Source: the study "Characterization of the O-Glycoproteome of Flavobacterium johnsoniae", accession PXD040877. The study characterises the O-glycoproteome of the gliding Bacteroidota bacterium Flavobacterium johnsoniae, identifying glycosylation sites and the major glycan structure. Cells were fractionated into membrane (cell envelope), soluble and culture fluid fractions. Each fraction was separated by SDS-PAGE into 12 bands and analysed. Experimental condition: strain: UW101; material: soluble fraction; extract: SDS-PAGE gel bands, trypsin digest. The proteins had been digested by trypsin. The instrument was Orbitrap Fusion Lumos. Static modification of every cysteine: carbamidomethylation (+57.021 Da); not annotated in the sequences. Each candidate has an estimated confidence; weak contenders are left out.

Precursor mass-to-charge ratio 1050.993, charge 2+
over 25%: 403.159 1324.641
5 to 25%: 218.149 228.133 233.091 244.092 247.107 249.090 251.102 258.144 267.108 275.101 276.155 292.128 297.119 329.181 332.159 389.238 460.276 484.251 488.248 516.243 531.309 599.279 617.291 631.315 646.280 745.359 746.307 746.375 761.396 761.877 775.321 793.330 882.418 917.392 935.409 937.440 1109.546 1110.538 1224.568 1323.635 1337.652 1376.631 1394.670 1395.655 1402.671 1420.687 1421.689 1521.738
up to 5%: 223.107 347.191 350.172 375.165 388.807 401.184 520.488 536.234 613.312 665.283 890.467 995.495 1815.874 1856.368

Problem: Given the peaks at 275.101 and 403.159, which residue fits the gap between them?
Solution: A residue mass of 128.059, that of glutamine (Q), matches the observed gap of 128.058.

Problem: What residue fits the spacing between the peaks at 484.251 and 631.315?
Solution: With a residue mass of 147.068, phenylalanine (F) matches the gap of 147.064.

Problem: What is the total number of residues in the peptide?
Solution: Residues: 17.

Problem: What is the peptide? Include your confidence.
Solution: (pyro)-QYQITM(ox)LDNLHNFHEAK, fairly confident

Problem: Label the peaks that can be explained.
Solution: 218.149: y2, 228.133: int. NL, 247.107: a2, 249.090: int. TM(ox), 267.108: int. HE, 275.101: b2, 292.128: int. YQ, 329.181: y3-H2O, 347.191: y3, 375.165: a3, 403.159: b3, 484.251: y4, 488.248: a4, 516.243: b4, 536.234: int. HNFH, 599.279: b5-H2O, 613.312: y5-H2O, 617.291: b5, 631.315: y5, 745.359: y6, 746.307: b6-H2O, 882.418: y7, 995.495: y8, 1109.546: y9, 1224.568: y10, 1337.652: y11, 1420.687: y12-CH4SO, 1421.689: y12-CH4SO+i, 1521.738: y13-CH4SO